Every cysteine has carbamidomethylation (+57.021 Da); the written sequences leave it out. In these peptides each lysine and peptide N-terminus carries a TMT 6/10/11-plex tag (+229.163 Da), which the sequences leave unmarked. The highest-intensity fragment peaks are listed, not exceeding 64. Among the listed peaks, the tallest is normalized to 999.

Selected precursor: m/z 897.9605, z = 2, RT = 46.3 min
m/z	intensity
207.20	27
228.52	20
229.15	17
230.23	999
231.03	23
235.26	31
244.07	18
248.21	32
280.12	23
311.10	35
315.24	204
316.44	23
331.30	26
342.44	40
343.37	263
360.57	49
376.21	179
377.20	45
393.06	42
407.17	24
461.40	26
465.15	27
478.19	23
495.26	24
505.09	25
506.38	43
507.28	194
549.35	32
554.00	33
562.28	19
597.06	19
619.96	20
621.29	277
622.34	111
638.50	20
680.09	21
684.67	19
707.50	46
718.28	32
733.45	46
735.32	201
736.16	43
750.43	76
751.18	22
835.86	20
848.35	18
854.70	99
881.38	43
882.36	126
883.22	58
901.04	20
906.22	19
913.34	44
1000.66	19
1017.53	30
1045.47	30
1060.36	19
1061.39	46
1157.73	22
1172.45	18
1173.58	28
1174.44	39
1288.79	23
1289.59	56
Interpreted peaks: a1 315.24, b1 343.37, y1 376.21, y1 isotope 377.20, a2 478.19, b2 506.38, y2 507.28, b3 621.29, y3 622.34, a4 707.50, b4-NH3 718.28, b4 735.32, b4 isotope 736.16, y4 750.43, b5 882.36, b5 isotope 883.22, y5 913.34, a6 1017.53, b6 1045.47, b7 1173.58, y7 1174.44, y8 1289.59
Proposed peptide: IYDNFYQDMK
Estimated confidence: 0.99
Modifications: only the fixed ones
Precursor error: +0.0 ppm
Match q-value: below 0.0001
From protein: CAR-like soluble protein (Gm1123, Q1RME4)
Species: Mus musculus
Neutral mass: 1793.906 Da
Stretches of unproven order: none

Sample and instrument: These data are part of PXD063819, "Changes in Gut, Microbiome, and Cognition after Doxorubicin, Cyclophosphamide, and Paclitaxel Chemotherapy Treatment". Sample origin: Mus musculus. Peptides were generated by digestion with trypsin. What were the spectra measured on? Orbitrap Eclipse. Fragment tolerance: 0.5 m/z.